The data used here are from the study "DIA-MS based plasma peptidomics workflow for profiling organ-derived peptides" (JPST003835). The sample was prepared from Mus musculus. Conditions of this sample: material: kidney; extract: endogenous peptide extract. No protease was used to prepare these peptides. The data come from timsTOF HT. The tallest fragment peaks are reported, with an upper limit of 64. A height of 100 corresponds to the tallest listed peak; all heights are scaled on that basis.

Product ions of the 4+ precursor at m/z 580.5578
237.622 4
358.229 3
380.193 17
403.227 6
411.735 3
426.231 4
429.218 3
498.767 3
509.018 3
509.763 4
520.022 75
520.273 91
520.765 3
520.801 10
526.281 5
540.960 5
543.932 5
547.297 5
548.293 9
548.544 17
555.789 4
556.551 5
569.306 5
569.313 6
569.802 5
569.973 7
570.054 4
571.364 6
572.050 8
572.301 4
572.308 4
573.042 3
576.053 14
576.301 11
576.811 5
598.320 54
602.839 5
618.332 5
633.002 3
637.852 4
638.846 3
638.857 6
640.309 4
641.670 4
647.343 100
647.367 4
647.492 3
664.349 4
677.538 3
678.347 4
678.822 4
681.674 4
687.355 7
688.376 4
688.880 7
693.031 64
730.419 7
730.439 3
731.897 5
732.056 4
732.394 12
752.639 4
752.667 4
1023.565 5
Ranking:
#1 [Acetyl]-SIHFSSRSTAYPGRGAQVRLS [90%]
Modified residues: acetylation on the N-terminus; Intensity explained: 70%; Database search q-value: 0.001; Precursor neutral mass: 2318.202 Da; Stretches of unproven order: S6-R7, A10-Y11, P12-R14, G15-S21
Assigned peaks: 647.343 [y(18)³⁺], 520.273 [y(19)⁴⁺ isotope], 520.022 [y(19)⁴⁺], 693.031 [y(19)³⁺], 598.320 [y(17)³⁺], 380.193 [b(3)], 548.544 [y(20)⁴⁺ isotope], 576.053 [prec-H2O⁴⁺], 576.301 [prec-NH3⁴⁺], 520.801 [y(10)²⁺], 548.293 [y(20)⁴⁺], 730.419 [y(7)], 1023.565 [y(10)-NH3], 569.306 [y(16)³⁺], 731.897 [y(14)²⁺], 637.852 [y(12)²⁺], 688.376 [y(13)²⁺], 640.309 [b(11)²⁺], 429.218 [b(7)²⁺]